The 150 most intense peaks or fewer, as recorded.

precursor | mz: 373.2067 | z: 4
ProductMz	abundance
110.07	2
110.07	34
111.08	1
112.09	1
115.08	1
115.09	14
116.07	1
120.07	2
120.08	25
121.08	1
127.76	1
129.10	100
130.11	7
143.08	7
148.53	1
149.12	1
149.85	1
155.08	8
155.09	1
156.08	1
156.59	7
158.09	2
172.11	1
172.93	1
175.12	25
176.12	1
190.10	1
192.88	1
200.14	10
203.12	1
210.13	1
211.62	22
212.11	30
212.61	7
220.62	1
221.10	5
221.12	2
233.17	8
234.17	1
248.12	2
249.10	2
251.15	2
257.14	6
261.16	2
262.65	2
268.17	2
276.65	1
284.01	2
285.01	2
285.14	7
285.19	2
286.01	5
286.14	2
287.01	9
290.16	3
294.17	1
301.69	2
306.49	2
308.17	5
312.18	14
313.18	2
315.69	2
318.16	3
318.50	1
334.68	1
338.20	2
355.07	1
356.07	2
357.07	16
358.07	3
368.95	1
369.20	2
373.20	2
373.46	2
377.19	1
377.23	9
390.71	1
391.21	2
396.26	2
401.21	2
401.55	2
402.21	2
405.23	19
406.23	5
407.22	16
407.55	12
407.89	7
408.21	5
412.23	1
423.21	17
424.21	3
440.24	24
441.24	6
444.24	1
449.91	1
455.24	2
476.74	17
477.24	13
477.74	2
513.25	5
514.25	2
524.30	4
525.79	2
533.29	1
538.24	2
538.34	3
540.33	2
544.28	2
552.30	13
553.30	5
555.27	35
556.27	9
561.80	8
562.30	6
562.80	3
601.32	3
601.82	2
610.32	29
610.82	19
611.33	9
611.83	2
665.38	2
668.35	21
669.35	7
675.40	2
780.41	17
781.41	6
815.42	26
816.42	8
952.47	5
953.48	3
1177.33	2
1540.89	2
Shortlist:
1) AAKPGLHFIDQHR, probability 99%
Precursor mass error: +1.8 ppm
Share of listed intensity explained: 68%
Backbone bonds with an ion: 10 of 12
Protein: Apoptosis-associated speck-like protein containing a CARD (PYCARD, Q9ULZ3)
Observed mass: 1488.798 Da
Order taken from the database: G5-L6
Ions assigned: 110.07: immonium H, 111.08: immonium H 13C, 112.09: immonium R-NH3, 115.09: a2, 120.08: immonium F, 121.08: immonium F 13C, 143.08: b2, 155.08: internal-PG, 156.59: y2++, 158.09: y1-NH3, 175.12: y1, 176.12: y1 13C, 200.14: internal-AK, 212.11: y3-NH3++, 212.61: y3-NH3++ 13C, 220.62: y3++, 251.15: internal-LH, 257.14: internal-HF-CO, 261.16: b6-NH3++, 268.17: internal-PGL, 285.14: internal-HF, 286.14: internal-HF 13C, 294.17: y2-H2O, 308.17: internal-GLH, 312.18: y2, 313.18: y2 13C, 318.16: y7+++, 318.50: y7+++ 13C, 334.68: y5++, 338.20: b7++, 368.95: prec-NH3++++, 373.20: prec++++, 373.46: prec++++ 13C, 396.26: internal-KPGL, 405.23: internal-PGLH, 406.23: internal-PGLH 13C, 407.22: y10+++, 407.55: y10+++ 13C, 407.89: y10+++ 13C2, 408.21: y6++, 423.21: y3-NH3, 424.21: y3-NH3 13C, 440.24: y3, 441.24: y3 13C, 449.91: y11+++, 455.24: internal-GLHF, 476.74: y7++, 477.24: y7++ 13C, 477.74: y7++ 13C2, 513.25: internal-HFID, 514.25: internal-HFID 13C, 525.79: b10++, 538.24: y4-NH3, 538.34: b6, 552.30: internal-PGLHF, 553.30: internal-PGLHF 13C, 555.27: y4, 556.27: y4 13C, 561.80: y9++, 562.30: y9++ 13C, 562.80: y9++ 13C2, 601.32: y10-H2O++, 601.82: y10-H2O++ 13C, 610.32: y10++, 610.82: y10++ 13C, 611.33: y10++ 13C2, 665.38: internal-PGLHFI, 668.35: y5, 669.35: y5 13C, 815.42: y6, 816.42: y6 13C, 952.47: y7, 953.48: y7 13C

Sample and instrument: The sample comes from Homo sapiens. Fragmentation by HCD.